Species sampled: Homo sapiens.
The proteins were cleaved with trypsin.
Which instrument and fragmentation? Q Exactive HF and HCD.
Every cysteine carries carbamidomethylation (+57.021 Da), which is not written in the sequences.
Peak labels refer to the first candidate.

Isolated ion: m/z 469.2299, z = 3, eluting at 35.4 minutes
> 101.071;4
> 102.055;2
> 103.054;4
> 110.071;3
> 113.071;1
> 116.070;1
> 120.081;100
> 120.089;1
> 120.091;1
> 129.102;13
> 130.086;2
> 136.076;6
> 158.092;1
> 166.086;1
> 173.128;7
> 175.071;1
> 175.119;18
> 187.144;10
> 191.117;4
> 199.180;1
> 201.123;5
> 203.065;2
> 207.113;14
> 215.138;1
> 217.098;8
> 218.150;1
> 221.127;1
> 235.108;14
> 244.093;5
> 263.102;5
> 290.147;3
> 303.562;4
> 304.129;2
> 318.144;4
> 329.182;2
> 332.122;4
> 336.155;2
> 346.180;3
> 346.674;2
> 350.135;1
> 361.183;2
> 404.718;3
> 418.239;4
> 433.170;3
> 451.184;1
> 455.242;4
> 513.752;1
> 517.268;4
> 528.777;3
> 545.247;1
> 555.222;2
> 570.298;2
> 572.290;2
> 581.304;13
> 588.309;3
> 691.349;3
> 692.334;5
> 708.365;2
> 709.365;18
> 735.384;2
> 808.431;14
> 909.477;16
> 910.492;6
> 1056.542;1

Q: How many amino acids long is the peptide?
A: 11 residues long.

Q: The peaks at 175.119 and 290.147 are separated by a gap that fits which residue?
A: Gap: 115.028 | Match: aspartate (D) | Residue mass: 115.027

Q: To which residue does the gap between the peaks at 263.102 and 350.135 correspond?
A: Gap of 87.033 observed, consistent with residue mass 87.032 for serine (S).

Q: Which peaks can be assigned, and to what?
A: 175.119 = y1, 290.147 = y2, 418.239 = y3, 581.304 = y4, 709.365 = y5, 808.431 = y6, 404.718 = y6^2, 909.477 = y7, 455.242 = y7^2, 1056.542 = y8, 528.777 = y8^2, 572.290 = y9^2, 263.102 = b2, 350.135 = b3, 158.092 = y1-NH3, 691.349 = y5-H2O, 692.334 = y5-NH3, 346.180 = y5-H2O^2, 346.674 = y5-NH3^2, 332.122 = b3-H2O, 235.108 = a2, 173.128 = TV-CO internal, 175.071 = DS-CO internal, 201.123 = TV internal, 203.065 = DS internal, 318.144 = SFT-H2O internal, 329.182 = TVQ internal, 336.155 = SFT internal, 451.184 = DSFT internal, 101.071 = Imm-Q, 120.081 = Imm-F, 136.076 = Imm-Y

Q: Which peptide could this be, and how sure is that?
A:
#1 FDSFTVQYKDR (prob. 99%)